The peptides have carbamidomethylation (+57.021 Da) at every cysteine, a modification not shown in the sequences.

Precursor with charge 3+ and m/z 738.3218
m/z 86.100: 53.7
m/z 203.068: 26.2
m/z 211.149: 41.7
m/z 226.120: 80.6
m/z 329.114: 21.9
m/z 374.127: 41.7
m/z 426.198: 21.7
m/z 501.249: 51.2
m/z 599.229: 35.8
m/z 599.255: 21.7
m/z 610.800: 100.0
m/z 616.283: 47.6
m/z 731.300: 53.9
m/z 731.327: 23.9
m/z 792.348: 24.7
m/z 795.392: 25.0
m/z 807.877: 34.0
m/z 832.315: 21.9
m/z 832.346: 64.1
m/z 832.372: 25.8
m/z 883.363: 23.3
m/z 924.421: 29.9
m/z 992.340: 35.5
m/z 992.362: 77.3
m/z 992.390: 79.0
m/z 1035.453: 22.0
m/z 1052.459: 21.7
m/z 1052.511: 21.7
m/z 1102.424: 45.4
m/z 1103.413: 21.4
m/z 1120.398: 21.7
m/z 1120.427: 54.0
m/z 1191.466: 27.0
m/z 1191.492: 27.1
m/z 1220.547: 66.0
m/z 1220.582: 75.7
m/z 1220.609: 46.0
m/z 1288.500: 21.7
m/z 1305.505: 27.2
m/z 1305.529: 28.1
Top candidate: DSGNPQPLVNAQCTDDYYR
How sure: 0.99
Mods: only the fixed ones | Molecular formula: C92H137N27O35S | Calculated monoisotopic mass: 2211.9491 Da | Error: -2.5 ppm | Explained intensity: 45% | Cleavages seen: 11 of 18 | Source protein: Transient receptor potential cation channel subfamily V member 2 (TRPV2, Q9Y5S1) | Protein's organism: Homo sapiens | Precursor neutral mass: 2211.944 Da
Marked peaks:
ion	m/z
b(2)	203.068
PQ internal	226.120
b(4)	374.127
y(3)	501.249
y(4)-NH3	599.255
y(4)	616.283
y(5)	731.300
b(8)-NH3	792.348
y(13)^2+	807.877
y(6)	832.346
y(7)	992.390
y(8)-H2O	1102.424
y(8)-NH3	1103.413
y(8)	1120.427
y(9)	1191.466
y(10)-NH3	1288.500
y(10)	1305.505

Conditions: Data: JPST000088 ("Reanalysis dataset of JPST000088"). The sample was obtained from Homo sapiens. Enzymatic digestion was performed using trypsin. The mass spectrometer used for acquisition was TripleTOF 5600.